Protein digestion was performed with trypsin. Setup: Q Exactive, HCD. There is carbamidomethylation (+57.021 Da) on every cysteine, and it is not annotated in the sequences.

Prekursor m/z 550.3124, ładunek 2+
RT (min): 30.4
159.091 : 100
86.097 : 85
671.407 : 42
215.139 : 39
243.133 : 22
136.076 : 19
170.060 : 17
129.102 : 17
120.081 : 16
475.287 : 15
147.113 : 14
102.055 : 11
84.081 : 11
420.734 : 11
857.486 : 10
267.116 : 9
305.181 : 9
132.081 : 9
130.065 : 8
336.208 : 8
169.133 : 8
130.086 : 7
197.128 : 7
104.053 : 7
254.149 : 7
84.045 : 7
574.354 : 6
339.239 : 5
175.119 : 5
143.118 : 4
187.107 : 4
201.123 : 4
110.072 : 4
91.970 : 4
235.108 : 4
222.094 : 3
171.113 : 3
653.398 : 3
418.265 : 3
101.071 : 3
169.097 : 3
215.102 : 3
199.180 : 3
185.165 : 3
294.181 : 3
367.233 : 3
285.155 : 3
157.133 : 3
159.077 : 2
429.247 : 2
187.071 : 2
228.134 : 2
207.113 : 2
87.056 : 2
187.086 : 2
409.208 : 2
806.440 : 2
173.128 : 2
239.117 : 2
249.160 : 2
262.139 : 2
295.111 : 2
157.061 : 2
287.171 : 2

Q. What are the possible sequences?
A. LEWPVGIGTK
Match probability: 99%
Could also be: none close

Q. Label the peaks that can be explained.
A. immonium E-H2O (84.05), immonium K-NH3 (84.08), immonium L/I (86.10), immonium E (102.06), y1-H2O (129.10), y1-NH3 (130.09), int. GI-CO (143.12), y1 (147.11), int. GT (159.08), immonium W (159.09), int. PV-CO (169.13), int. GI (171.11), int. PV (197.13), a2 (215.14), int. GIG (228.13), b2 (243.13), int. PVG (254.15), y3-H2O (287.17), y3 (305.18), y7++ (336.21), int. PVGI (367.23), y4 (418.27), y8-NH3++ (420.73), y8++ (429.25), y5 (475.29), y6 (574.35), y7-H2O (653.40), y7 (671.41), y8 (857.49)

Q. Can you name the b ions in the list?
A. b2.

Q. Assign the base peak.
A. The ion immonium W accounts for m/z 159.091: the immonium ion of tryptophan.

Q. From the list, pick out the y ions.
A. y1, y3, y4, y5, y6, y7 and y8.

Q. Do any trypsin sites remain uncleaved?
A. No.